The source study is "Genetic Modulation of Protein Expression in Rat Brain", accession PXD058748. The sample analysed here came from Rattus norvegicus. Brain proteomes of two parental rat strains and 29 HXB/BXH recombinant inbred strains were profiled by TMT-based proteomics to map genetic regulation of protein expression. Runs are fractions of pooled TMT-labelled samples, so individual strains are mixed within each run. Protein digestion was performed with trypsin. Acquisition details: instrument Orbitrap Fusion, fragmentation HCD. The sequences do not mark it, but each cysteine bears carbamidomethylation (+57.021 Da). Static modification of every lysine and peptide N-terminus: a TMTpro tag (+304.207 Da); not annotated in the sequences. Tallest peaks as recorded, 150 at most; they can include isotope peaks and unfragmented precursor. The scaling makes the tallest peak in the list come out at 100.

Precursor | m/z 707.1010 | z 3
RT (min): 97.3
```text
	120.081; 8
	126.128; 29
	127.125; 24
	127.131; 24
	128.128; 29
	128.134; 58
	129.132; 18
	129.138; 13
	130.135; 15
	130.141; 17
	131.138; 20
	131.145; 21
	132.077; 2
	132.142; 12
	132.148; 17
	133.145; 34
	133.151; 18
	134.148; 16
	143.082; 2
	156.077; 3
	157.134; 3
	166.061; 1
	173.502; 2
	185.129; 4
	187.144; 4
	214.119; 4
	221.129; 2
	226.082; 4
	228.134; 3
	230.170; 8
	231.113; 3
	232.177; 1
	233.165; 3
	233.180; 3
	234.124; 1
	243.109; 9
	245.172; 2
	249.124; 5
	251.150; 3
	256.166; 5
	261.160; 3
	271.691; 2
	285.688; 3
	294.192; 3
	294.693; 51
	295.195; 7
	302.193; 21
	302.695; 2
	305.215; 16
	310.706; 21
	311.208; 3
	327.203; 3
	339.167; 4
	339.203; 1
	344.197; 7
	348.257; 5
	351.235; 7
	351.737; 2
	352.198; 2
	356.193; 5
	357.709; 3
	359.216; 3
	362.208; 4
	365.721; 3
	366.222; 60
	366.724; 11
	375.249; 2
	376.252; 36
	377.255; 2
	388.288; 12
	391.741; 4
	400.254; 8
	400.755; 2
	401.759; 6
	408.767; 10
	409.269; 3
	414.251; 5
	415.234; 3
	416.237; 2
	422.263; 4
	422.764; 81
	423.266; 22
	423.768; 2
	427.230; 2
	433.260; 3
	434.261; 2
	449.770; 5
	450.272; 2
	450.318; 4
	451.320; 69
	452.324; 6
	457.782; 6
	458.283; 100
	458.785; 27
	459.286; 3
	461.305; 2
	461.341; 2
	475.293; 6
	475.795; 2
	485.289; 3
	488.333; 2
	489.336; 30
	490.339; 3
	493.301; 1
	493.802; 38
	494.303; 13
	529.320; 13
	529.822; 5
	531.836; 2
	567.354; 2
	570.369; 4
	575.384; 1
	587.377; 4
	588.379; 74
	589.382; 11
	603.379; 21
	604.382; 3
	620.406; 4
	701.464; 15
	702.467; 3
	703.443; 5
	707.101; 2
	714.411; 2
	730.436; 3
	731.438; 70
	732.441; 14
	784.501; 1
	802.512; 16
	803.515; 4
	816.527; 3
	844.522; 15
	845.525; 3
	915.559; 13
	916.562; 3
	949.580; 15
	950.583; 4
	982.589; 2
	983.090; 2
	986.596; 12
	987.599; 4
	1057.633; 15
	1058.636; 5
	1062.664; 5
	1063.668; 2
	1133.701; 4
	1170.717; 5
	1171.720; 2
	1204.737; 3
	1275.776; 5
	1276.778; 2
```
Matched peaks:
imm(F): 120.081
tag reporter: 126.128
tag reporter: 127.125
tag reporter: 127.131
tag reporter: 128.128
tag reporter: 128.134
tag reporter: 129.132
tag reporter: 129.138
tag reporter: 130.135
tag reporter: 130.141
tag reporter: 131.138
tag reporter: 131.145
tag reporter: 132.142
tag reporter: 132.148
tag reporter: 133.145
tag reporter: 133.151
tag reporter: 134.148
int AA: 143.082
int IA-CO: 157.134
int IA: 185.129
int AAA: 214.119
int FT-CO: 221.129
int IN: 228.134
int FT-H2O: 231.113
int LF-CO: 233.165
int NQ: 243.109
int FT: 249.124
int IH: 251.150
int IAA: 256.166
int LF: 261.160
y2^2: 294.693
y2^2 M+1: 295.195
intact tag: 305.215
int IAAA: 327.203
int LFT-H2O: 344.197
a1: 348.257
y3^2: 351.235
y3^2 M+1: 351.737
int TIH: 352.198
int INQ: 356.193
int LFT: 362.208
b1: 376.252
b1 M+1: 377.255
y4^2: 401.759
int NQIA: 427.230
y1: 451.320
y1 M+1: 452.324
a2: 461.341
y5^2: 475.293
y5^2 M+1: 475.795
b2: 489.336
b2 M+1: 490.339
y6^2: 531.836
y7^2: 567.354
y2-H2O: 570.369
a3: 575.384
y2: 588.379
y2 M+1: 589.382
b3: 603.379
b3 M+1: 604.382
y3: 701.464
y3 M+1: 702.467
a4: 703.443
precursor^3: 707.101
b4-NH3: 714.411
b4: 731.438
b4 M+1: 732.441
y4-H2O: 784.501
y4: 802.512
y4 M+1: 803.515
a5: 816.527
b5: 844.522
b5 M+1: 845.525
b6: 915.559
b6 M+1: 916.562
y5: 949.580
y5 M+1: 950.583
b7: 986.596
b7 M+1: 987.599
b8: 1057.633
b8 M+1: 1058.636
y6: 1062.664
y6 M+1: 1063.668
y7: 1133.701
b9: 1170.717
b9 M+1: 1171.720
y8: 1204.737
y9: 1275.776
y9 M+1: 1276.778
Rank 1: AINQIAAALFTIHK
Confidence: almost certain, 99%
Mods: only the fixed ones; Molecular formula: C86[13C]14H165N21[15N]4O24; Precursor error: +0.1 ppm; Matched intensity: 65%; From protein: Nck-associated protein 1 (Nckap1, P55161); Residues: 1035-1048; Protein's organism: Rattus norvegicus